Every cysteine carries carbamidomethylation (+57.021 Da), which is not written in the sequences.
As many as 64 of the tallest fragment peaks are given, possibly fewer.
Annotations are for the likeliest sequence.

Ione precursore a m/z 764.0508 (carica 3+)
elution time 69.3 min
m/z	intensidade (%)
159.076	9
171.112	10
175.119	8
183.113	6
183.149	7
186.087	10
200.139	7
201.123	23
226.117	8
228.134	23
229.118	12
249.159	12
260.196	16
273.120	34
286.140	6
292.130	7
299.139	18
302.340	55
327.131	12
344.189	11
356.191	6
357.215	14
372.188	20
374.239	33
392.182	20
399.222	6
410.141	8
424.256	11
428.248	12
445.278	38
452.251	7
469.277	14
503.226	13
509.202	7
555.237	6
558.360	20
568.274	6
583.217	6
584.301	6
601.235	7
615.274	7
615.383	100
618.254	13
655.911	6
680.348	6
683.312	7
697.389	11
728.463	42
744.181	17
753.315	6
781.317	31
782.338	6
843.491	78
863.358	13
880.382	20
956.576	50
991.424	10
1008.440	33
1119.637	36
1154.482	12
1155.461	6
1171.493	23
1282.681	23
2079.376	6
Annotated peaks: b(2) (159.076), internal-LG (171.112), internal-AN (186.087), internal-VQ-CO (200.139), internal-LD-CO (201.123), internal-VQ (228.134), internal-LD (229.118), y(2) (260.196), b(3) (273.120), internal-DLG (286.140), internal-QY (292.130), internal-YY-CO (299.139), internal-YY (327.131), a(4) (344.189), internal-GLAN (356.191), y(3)-NH3 (357.215), b(4) (372.188), y(3) (374.239), internal-YLD (392.182), internal-LDLG (399.222), y(4)-NH3 (428.248), y(4) (445.278), b(5) (503.226), internal-VMDY (509.202), y(5) (558.360), internal-QYYL (568.274), b(6)-NH3 (601.235), y(6) (615.383), b(6) (618.254), y(7) (728.463), b(7) (781.317), y(8) (843.491), b(8)-NH3 (863.358), b(8) (880.382), y(9) (956.576), b(9)-NH3 (991.424), b(9) (1008.440), y(10) (1119.637), b(10)-NH3 (1154.482), b(10) (1171.493), y(11) (1282.681)
Proposed sequence: TGNVMDYVQYYLDLGLANIK (confident)
Modified residues: none; Elemental formula: C104H160N24O32S; Calculated mass: 2289.1351 Da; Error: -2.0 ppm; Neutral mass: 2289.131 Da; Stretches of unproven order: T1-G2, I19-K20

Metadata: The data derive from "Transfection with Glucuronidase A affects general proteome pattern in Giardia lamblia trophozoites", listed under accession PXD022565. The biological source of the sample is Giardia duodenalis assemblage B. Experimental condition: strain: WBC6; material: trophozoites; genotype: wild type (untransfected); medium: modified TYI-S-33. Digestion was done with trypsin. Acquisition: HCD on Q Exactive HF.